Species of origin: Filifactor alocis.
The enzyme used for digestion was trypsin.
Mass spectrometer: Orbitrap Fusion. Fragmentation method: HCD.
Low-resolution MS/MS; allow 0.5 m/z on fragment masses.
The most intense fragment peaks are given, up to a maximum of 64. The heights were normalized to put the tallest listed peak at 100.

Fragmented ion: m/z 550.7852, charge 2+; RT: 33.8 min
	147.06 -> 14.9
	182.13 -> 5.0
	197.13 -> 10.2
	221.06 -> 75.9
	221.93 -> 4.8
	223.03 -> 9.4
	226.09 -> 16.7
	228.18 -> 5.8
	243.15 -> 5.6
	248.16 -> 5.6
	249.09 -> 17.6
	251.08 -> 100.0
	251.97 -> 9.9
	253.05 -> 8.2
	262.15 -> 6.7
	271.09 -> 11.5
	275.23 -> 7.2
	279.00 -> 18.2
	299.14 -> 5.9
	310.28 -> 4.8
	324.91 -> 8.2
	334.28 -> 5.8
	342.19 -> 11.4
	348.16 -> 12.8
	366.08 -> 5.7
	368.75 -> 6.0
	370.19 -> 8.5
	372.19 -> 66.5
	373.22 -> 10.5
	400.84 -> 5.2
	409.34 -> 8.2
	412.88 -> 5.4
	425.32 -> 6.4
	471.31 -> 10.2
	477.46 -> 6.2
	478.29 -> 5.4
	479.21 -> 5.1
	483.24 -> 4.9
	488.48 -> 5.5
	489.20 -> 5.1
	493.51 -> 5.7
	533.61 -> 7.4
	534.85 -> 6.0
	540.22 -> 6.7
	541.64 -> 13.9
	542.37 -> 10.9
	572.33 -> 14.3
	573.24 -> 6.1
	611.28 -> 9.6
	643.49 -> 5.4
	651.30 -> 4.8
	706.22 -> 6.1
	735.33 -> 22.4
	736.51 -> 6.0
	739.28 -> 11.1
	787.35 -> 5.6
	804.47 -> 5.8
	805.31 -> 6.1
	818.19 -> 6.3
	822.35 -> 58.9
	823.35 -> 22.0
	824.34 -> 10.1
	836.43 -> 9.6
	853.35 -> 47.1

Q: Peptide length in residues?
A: 9 amino acid residues.

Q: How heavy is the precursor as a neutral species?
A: M = (m/z − 1.00728) × 2 = 1099.556 Da.

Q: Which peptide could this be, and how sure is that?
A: DYSYTVPKK
Chance of being right: 0.99
Other possibilities: none close

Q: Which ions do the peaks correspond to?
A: 251.08 [a(2)] | 372.19 [y(3)] | 822.35 [y(7)] | 735.33 [y(6)] | 823.35 [y(7) isotope] | 279.00 [b(2)] | 147.06 [y(1)] | 572.33 [y(5)] | 541.64 [prec-H2O++] | 348.16 [b(3)-H2O] | 373.22 [y(3) isotope] | 471.31 [y(4)] | 275.23 [y(2)] | 805.31 [y(7)-NH3] | 573.24 [y(5) isotope] | 736.51 [y(6) isotope] | 804.47 [y(7)-H2O] | 366.08 [b(3)]

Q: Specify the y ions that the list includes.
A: y1, y2, y3, y4, y5, y6 and y7.

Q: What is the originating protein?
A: Large ribosomal subunit protein uL4 (rplD, D6GQ71), residues 96 to 104.

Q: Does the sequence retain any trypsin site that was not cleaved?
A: n = 1; after K8.